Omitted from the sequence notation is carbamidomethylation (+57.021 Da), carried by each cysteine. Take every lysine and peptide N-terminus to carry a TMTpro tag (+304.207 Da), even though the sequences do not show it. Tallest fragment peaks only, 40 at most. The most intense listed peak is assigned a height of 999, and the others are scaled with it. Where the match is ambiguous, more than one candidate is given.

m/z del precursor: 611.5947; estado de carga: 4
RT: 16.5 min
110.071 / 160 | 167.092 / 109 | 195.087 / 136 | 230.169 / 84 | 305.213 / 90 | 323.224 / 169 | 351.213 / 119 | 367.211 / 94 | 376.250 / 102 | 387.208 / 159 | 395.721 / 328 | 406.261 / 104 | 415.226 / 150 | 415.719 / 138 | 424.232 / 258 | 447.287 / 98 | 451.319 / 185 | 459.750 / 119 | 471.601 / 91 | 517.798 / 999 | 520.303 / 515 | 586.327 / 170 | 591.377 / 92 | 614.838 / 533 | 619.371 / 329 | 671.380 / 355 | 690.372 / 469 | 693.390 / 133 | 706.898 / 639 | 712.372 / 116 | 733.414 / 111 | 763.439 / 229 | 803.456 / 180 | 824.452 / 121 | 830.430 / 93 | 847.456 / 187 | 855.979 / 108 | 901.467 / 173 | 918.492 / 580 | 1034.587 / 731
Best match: AQADEVLQLREELEALRR, 0.90
Formula: C98[13C]7H180N30[15N]2O34 | Theoretical neutral mass: 2442.3515 Da | Precursor mass error: -0.7 ppm | Share of listed intensity explained: 19% | Backbone bonds with an ion: 5 of 17 | From protein: Periplakin (PPL, O60437) | Position in protein: 1005-1022 | Organism: Homo sapiens | Precursor neutral mass: 2442.350 Da
Annotation: 586.327: y9^2; 706.898: y11^2 +QL; 471.601: y11^3; 763.439: y12^2 +L; 376.250: b1 +A; 690.372: b4 +QAD; 305.213: tag ion

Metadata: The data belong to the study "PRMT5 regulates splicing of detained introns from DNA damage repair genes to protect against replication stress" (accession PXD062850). The sample was obtained from Homo sapiens. The study asks why Merkel cell carcinoma cells are sensitive to PRMT5 inhibition. Cells were treated with a PRMT5 inhibitor for 4, 8 or 12 days and profiled by multiplexed TMT proteomics, alongside CRISPR screening and transcriptome analysis of detained intron splicing. Sample conditions: material: Merkel cell carcinoma cells. The sample was digested using trypsin. These are HCD spectra acquired on Orbitrap Eclipse.